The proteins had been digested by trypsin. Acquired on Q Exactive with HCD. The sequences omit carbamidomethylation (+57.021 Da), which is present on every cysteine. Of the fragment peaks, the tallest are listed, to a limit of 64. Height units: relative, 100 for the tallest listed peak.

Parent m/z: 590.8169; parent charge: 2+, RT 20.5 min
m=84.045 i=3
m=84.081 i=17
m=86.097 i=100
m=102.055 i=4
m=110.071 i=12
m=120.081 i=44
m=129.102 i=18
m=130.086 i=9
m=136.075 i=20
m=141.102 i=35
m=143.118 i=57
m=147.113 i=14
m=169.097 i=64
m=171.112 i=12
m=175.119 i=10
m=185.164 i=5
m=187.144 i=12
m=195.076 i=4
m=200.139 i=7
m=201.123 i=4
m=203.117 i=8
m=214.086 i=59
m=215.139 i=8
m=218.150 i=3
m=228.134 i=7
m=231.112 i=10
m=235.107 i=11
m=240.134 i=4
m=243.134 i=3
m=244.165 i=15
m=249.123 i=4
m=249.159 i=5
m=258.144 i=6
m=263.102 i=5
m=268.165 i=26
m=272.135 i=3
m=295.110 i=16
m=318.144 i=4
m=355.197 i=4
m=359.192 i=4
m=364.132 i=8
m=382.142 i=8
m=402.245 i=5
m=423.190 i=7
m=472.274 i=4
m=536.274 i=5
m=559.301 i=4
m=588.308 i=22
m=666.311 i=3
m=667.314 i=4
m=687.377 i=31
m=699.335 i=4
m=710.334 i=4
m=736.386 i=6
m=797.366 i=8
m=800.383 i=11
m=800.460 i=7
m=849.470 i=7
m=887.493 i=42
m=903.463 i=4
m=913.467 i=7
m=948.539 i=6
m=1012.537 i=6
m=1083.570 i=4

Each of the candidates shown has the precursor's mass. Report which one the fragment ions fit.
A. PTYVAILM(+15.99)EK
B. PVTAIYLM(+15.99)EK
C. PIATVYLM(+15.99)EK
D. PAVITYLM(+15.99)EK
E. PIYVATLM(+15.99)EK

D. Ion matches (b and y): 4 for A, 5 for B, 5 for C, 10 for D and 4 for E.

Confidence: almost certain
Assignments:
mz,ion
84.045,imm. E-H2O
84.081,imm. K-NH3
86.097,imm. L/I
102.055,imm. E
129.102,y1-H2O
130.086,y1-NH3
136.075,imm. Y
141.102,a2
147.113,y1
169.097,b2
258.144,y2-H2O
268.165,b3
359.192,y3-CH4SO
423.190,y3
472.274,y4-CH4SO
536.274,y4
699.335,y5
736.386,y6-CH4SO
800.383,y6
849.470,y7-CH4SO
913.467,y7
948.539,y8-CH4SO
1012.537,y8
1083.570,y9